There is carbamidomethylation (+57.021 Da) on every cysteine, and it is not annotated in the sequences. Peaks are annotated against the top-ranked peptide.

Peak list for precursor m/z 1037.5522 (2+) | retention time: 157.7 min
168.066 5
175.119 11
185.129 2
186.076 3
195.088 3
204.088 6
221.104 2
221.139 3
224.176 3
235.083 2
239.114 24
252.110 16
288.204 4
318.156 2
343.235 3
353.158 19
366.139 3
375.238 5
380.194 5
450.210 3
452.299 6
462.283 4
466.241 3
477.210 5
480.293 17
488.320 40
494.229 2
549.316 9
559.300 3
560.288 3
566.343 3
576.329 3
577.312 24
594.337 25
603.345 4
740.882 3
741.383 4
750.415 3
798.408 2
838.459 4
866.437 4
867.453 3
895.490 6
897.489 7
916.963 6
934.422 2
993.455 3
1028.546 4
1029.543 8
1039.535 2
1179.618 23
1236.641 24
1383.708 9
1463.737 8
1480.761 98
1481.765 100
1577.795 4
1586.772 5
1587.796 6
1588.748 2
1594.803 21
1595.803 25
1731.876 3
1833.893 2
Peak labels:
175.119 y1
221.104 int. TH-H2O
224.176 b2-H2O
239.114 int. TH
252.110 int. HN
288.204 y2
343.235 b3
353.158 int. THN
375.238 y3
450.210 int. THNP
452.299 a4
462.283 b4-H2O
466.241 int. ITHN
480.293 b4
488.320 y4
566.343 a5
576.329 b5-H2O
577.312 b5-NH3
594.337 b5
603.345 y5
740.882 y13^2
741.383 y13^2+i
750.415 y6
838.459 b7
866.437 y15^2
897.489 y7
916.963 y16^2
1028.546 prec-H2O^2
1179.618 y10
1236.641 y11
1383.708 y12
1463.737 y13-NH3
1480.761 y13
1481.765 y13+i
1586.772 b14
1594.803 y14
1595.803 y14+i
1731.876 y15
Potential peptides:
1. KITHNPFGPGQFFDLSIR, firm
Molecular formula: C97H144N26O25
Calculated monoisotopic mass: 2073.0796 Da
Precursor error: +4.9 ppm
Bond coverage: 14 of 17
From protein: Galectin-4 (LGALS4, P56470)
Residues: 262-279
Precursor neutral mass: 2073.090 Da
Residues whose order the peaks leave open: K1-I2, P9-Q11

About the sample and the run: Sample species: Homo sapiens. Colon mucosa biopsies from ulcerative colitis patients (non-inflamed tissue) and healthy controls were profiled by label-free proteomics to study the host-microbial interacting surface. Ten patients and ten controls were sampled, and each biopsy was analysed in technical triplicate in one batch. Sample conditions: material: colon mucosa biopsy (sigmoid); clinical group: healthy control; method: nanoLC C18, Q Exactive Plus, positive DDA, label-free. Proteins were proteolysed with trypsin. Fragmented by HCD.